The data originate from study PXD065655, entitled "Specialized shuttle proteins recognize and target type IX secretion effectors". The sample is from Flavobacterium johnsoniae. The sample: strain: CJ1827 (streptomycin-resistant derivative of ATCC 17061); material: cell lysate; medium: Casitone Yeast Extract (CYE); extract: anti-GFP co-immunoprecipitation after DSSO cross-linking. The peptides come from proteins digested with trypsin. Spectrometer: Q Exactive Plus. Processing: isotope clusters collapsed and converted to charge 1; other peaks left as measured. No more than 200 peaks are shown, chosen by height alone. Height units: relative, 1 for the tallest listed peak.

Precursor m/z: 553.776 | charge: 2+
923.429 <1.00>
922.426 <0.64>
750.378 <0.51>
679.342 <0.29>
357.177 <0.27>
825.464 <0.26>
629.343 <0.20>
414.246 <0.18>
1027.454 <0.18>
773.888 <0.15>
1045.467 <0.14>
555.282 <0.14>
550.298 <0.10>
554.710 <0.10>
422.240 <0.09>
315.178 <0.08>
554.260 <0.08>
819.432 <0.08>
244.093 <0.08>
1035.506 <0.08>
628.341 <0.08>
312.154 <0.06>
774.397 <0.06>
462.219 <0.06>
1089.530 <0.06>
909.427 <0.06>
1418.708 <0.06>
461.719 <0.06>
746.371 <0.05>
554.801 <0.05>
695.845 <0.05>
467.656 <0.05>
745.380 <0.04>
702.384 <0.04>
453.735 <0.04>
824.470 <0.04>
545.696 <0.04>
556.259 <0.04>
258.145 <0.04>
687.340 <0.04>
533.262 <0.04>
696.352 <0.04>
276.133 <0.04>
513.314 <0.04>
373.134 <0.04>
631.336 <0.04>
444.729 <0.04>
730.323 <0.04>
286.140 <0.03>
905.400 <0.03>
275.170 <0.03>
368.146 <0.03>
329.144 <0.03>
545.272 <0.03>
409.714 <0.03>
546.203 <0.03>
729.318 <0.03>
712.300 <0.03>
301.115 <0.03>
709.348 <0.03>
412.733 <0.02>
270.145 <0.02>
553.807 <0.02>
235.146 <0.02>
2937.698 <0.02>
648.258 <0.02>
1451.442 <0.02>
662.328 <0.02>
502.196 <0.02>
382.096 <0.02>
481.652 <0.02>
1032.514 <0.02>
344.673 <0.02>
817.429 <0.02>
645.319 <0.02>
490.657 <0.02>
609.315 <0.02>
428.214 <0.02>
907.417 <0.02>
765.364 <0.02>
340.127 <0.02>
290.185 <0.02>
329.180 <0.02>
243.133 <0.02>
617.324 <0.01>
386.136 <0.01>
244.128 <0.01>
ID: AID(+57.02)AEQFQK
Estimated probability: 90%
Formula: C48H75N13O17; Calculated monoisotopic mass: 1105.5404 Da; Cleavages seen: 7 of 8; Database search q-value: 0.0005
Peaks accounted for:
258.145 → y2-17
275.170 → y2
329.144 → AEQ internal
329.180 → a3
357.177 → b3
373.134 → D(+57.02)AE internal
422.240 → y3
428.214 → b4
461.719 → y7^2
462.219 → y7^2 iso1
550.298 → y4
679.342 → y5
750.378 → y6
905.400 → y7-17
922.426 → y7
1035.506 → y8